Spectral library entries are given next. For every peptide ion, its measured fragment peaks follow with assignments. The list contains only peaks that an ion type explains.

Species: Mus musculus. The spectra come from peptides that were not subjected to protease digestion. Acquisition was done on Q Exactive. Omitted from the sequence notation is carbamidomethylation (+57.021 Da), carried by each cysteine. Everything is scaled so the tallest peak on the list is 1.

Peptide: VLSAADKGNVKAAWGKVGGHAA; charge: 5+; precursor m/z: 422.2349
2008.071:0.23 = y21
1894.977:1.00 = y20
1807.944:0.57 = y19
1736.915:0.41 = y18
1719.895:0.06 = y18-NH3
1665.858:0.21 = y17
1647.857:0.12 = y17-H2O
1550.843:0.11 = y16
1422.756:0.12 = y15
1152.616:0.05 = y12
1024.526:0.11 = y11
953.487:0.03 = y10
882.449:0.09 = y9
696.376:0.13 = y8
632.331:0.04 = y20³⁺
511.261:0.11 = y6
412.191:0.11 = y5
323.145:0.03 = GGHA internal
244.128:0.03 = DK internal
213.159:0.06 = b2
201.123:0.06 = LS internal
186.123:0.04 = KG internal
185.164:0.27 = a2
183.112:0.04 = LS-H2O internal
173.128:0.11 = LS-CO internal
161.091:0.06 = y2
159.091:0.07 = imm. W
159.075:0.14 = SA internal
143.081:0.03 = y2-H2O
131.081:0.20 = SA-CO internal
110.071:0.11 = imm. H
How sure: 0.99

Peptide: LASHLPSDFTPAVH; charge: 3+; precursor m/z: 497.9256
970.457:0.05 = y9
968.484:0.07 = b9
940.486:0.08 = a9
821.411:0.22 = b8
524.286:0.13 = y5
522.303:0.28 = b5
494.312:0.11 = a5
423.234:0.77 = y4
409.219:0.17 = b4
381.224:0.06 = a4
338.181:0.11 = SHL internal
326.182:0.07 = y3
296.136:0.08 = ASH internal
268.165:0.07 = PAV internal
255.145:0.18 = y2
185.129:0.08 = b2
157.133:0.11 = a2
156.077:0.61 = y1
120.081:1.00 = imm. F
110.072:0.35 = imm. H
How sure: 0.99

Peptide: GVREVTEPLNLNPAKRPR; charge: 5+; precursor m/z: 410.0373
1386.800:0.06 = y12-H2O
1275.760:1.00 = y11
1258.742:0.04 = y11-NH3
1178.710:0.54 = y10
1161.687:0.12 = y10-NH3
1065.627:0.97 = y9
1048.600:0.21 = y9-NH3
951.587:0.27 = y8
838.498:0.22 = y7
821.471:0.08 = y7-NH3
771.397:0.18 = b7
753.384:0.05 = b7-H2O
724.454:0.72 = y6
707.427:0.06 = y6-NH3
642.358:0.12 = b6
627.403:0.04 = y5
624.348:0.09 = b6-H2O
614.359:0.08 = a6
541.308:0.11 = b5
513.312:0.31 = a5
442.239:0.10 = b4
434.728:0.03 = b8²⁺
425.728:0.04 = b8-H2O²⁺
414.245:0.03 = a4
325.186:0.07 = PLN internal
272.172:0.04 = y2
231.097:0.03 = TE internal
228.134:0.05 = LN internal
213.087:0.03 = TE-H2O internal
211.144:0.07 = PL internal
200.139:0.04 = AK internal
183.149:0.17 = PL-CO internal
175.119:0.04 = y1
157.097:0.03 = b2
129.102:0.35 = a2
102.055:0.12 = imm. E
How sure: 0.99